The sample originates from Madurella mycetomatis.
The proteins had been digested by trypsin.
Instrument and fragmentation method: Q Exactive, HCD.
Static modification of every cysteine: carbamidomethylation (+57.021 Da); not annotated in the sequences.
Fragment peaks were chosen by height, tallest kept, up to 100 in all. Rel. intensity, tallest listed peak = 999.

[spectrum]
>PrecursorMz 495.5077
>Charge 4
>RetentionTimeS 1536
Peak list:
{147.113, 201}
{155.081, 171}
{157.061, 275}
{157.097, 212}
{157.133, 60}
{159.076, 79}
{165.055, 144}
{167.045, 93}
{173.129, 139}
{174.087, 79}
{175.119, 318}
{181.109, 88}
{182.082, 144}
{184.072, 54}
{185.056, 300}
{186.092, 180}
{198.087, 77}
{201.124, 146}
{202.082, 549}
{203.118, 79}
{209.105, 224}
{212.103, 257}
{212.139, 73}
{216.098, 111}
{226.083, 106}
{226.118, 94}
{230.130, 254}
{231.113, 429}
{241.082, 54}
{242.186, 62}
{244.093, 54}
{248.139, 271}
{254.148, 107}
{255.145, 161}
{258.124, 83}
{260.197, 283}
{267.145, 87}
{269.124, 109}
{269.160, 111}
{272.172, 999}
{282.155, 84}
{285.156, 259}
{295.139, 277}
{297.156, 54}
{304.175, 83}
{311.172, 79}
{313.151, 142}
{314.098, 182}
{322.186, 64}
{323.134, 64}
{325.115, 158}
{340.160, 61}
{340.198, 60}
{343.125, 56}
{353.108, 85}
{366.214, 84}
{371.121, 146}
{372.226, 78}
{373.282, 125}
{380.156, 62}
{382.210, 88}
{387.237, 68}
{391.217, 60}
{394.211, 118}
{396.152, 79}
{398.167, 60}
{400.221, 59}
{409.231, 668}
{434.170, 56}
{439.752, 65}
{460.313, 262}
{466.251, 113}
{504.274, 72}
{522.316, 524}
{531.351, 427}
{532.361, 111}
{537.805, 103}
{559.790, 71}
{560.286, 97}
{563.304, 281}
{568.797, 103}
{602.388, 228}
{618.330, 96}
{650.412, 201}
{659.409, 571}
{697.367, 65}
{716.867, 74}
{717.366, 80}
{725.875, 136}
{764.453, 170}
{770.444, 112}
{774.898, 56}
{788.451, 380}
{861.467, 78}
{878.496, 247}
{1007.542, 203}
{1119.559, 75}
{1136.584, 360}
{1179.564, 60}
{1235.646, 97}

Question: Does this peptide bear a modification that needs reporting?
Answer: No, nothing to report.

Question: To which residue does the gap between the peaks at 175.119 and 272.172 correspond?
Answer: The peaks are 97.053 apart, matching proline (P) with residue mass 97.053.

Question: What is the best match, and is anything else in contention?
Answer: GVQFPGGTVEENNKLHPR
Estimated confidence: 99%

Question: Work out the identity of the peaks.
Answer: y1 175.12, y2 272.17, y3 409.23, y4 522.32, y5 650.41, y6 764.45, y7 878.50, y7++ 439.75, y8 1007.54, y8++ 504.27, y9 1136.58, y9++ 568.80, y10 1235.65, y10++ 618.33, y12++ 697.37, y13++ 725.88, b2 157.10, b3 285.16, y2-NH3 255.15, y3-H2O 391.22, y7-NH3 861.47, y9-NH3 1119.56, y9-H2O++ 559.79, y9-NH3++ 560.29, y13-H2O++ 716.87, y13-NH3++ 717.37, b3-H2O 267.15, GGT-H2O internal 198.09, PGG internal 212.10, GGT internal 216.10, PGGT internal 313.15

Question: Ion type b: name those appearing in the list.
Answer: b2 and b3.

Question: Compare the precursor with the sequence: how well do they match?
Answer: Expected m/z 495.5078; deviation -0.2 ppm.

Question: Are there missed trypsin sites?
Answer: missed=1; after K14.

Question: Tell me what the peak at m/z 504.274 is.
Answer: m/z 504.274: y8++, the last 8 residues (ENNKLHPR), charge 2+.